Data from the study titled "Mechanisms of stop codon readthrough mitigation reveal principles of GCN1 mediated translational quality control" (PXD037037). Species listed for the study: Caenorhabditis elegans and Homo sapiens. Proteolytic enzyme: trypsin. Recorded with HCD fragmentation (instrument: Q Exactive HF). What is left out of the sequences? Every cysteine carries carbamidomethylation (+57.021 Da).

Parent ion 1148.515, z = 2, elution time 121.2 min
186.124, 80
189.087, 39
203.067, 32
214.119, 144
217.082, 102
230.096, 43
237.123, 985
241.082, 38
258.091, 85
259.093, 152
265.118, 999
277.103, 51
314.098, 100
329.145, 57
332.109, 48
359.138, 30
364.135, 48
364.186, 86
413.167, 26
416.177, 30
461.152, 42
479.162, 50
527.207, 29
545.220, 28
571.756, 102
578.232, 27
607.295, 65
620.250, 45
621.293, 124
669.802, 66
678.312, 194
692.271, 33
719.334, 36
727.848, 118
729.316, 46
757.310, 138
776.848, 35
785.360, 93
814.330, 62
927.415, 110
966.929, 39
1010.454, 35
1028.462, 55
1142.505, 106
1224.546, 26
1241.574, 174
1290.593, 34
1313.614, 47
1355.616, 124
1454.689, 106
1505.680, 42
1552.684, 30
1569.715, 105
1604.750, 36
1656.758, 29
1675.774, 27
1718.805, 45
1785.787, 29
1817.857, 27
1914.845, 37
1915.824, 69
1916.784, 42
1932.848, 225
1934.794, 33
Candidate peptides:
* TYVPCTNFHGLTNVNVDSEE (very high)
Mods: only the fixed ones
Formula: C98H146N26O36S
Intensity explained: 67%
Backbone bonds with an ion: 11 of 19
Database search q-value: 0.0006
Protein match: Large ribosomal subunit protein eL31 (rpl-31, Q9U332)
Termini: one end was not made by the enzyme
Stretches of unproven order: T1-Y2, P4-C5, T6-F8, H9-L11, T12-N13
Peak annotations:
* 277.103 = y_2
* 364.135 = y_3
* 479.162 = y_4
* 578.232 = y_5
* 692.271 = y_6
* 1313.614 = y_12
* 1675.774 = y_15
* 1932.848 = y_17
* 966.929 = y_17++
* 265.118 = b_2
* 364.186 = b_3
* 1290.593 = b_11
* 1505.680 = b_13
* 1604.750 = b_14
* 1718.805 = b_15
* 1817.857 = b_16
* 1010.454 = b_18++
* 259.093 = y_2-H2O
* 461.152 = y_4-H2O
* 1915.824 = y_17-NH3
* 1914.845 = b_17-H2O
* 237.123 = a_2
* 186.124 = internal NV-CO
* 189.087 = internal SE-CO
* 203.067 = internal DS
* 214.119 = internal NV
* 217.082 = internal SE
* 230.096 = internal PC-CO
* 258.091 = internal PC
* 314.098 = internal DSE-H2O
* 329.145 = internal NVD
* 332.109 = internal DSE
* 359.138 = internal PCT
* 416.177 = internal NVDS
* 620.250 = internal PCTNF
* 757.310 = internal PCTNFH